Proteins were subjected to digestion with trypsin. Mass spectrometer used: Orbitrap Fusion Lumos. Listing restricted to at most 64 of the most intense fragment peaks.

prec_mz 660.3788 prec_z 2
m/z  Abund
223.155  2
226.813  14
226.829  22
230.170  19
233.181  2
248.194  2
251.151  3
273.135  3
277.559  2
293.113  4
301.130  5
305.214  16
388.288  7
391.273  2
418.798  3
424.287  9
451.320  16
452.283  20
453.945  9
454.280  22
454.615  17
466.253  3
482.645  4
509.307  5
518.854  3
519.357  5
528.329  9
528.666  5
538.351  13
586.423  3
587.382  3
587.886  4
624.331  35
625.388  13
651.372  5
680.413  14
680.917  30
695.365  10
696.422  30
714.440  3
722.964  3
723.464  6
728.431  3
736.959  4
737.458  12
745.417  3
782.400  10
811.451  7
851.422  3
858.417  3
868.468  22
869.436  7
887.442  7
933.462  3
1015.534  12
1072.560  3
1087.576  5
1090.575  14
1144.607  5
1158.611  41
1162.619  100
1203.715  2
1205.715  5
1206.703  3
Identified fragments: 305.21 is intact tag, 424.29 is a1, 451.32 is y1, 452.28 is b1, 509.31 is b2, 538.35 is y2, 624.33 is b3, 625.39 is y3, 651.37 is precursor-H2O^2+, 695.37 is b4, 696.42 is y4, 782.40 is b5, 811.45 is y5, 851.42 is b6-H2O, 868.47 is y6, 869.44 is b6
Plausible peptides:
#1 [+304.2071]-FGDASSK[+304.2071], 99%
Modifications: a TMTpro tag on the N-terminus and a TMTpro tag on K7; Elemental formula: C46[13C]14H96N10[15N]4O18; Calculated mass: 1318.7378 Da; Precursor mass error: +4.0 ppm; Share of listed intensity explained: 33%; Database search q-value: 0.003; Observed mass: 1318.743 Da; Residues the ladder does not order: none